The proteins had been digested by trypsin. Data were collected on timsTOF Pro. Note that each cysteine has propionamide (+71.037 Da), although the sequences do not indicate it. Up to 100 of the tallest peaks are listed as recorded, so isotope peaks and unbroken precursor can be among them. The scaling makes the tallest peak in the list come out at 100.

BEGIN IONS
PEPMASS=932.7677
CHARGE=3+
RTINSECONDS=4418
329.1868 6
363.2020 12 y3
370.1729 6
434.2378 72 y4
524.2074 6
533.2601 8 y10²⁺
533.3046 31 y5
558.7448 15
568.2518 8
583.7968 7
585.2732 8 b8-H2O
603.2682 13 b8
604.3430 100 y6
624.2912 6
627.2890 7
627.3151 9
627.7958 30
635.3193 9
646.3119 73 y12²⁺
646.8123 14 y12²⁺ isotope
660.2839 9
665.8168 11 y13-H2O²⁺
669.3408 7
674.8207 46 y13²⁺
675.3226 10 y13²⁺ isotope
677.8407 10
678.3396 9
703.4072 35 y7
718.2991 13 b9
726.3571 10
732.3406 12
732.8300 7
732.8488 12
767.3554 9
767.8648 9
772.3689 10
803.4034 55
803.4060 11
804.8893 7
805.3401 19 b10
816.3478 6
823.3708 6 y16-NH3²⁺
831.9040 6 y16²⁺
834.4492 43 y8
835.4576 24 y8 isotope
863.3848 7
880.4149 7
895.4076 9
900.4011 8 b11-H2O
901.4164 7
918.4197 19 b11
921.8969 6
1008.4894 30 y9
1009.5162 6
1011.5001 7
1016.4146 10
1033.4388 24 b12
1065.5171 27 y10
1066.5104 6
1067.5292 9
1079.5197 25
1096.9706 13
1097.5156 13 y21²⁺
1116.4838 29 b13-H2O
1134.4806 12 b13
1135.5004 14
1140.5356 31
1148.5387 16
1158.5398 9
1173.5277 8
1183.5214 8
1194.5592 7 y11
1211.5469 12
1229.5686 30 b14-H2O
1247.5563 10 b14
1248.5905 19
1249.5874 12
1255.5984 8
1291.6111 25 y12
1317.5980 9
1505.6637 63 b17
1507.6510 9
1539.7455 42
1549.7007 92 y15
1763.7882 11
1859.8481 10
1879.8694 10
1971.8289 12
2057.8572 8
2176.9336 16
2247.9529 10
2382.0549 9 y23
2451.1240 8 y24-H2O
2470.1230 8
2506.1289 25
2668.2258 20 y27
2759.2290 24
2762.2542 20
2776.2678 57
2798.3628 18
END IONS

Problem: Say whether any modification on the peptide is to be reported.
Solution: No.

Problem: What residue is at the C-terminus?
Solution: Arginine (R)

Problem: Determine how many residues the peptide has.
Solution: Residue count: 29.

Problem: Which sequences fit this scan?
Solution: GAGAASSTDSLDTLSNGPEGCMVAVATSR 99%

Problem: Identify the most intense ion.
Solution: The ion y6 gives the peak at m/z 604.3430; it corresponds to the last 6 residues (AVATSR), charge 1+.

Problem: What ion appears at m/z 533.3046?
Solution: The peak at m/z 533.3046 is y5: the last 5 residues (VATSR), charge 1+.